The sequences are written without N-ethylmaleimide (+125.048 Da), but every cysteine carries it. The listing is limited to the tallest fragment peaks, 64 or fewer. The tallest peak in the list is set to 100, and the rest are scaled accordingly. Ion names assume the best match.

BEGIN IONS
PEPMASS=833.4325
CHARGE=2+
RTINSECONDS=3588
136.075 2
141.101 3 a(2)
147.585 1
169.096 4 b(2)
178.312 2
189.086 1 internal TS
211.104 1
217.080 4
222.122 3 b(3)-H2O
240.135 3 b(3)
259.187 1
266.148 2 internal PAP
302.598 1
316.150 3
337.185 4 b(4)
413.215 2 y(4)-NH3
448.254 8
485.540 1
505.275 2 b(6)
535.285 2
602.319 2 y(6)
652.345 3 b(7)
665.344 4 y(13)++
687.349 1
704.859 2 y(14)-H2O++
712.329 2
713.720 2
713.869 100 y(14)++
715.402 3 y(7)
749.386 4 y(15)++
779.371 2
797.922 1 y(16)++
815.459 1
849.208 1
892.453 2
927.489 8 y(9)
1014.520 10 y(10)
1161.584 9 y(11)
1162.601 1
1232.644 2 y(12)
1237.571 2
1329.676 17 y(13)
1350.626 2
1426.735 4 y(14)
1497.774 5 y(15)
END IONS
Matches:
  APAPPAFSPDLATSAPR - high, 99%
Matched intensity: 82%
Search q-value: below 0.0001
Precursor neutral mass: 1664.850 Da
Order not fixed by the main ion series: P9-D10, A12-R17

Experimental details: The study covers Yarrowia lipolytica and Rhodotorula toruloides. Experimental condition: strain: IFO0880; material: cells; method: label-free data-dependent acquisition, Orbitrap Fusion Lumos. Protein cleavage by trypsin. Which fragmentation method? HCD.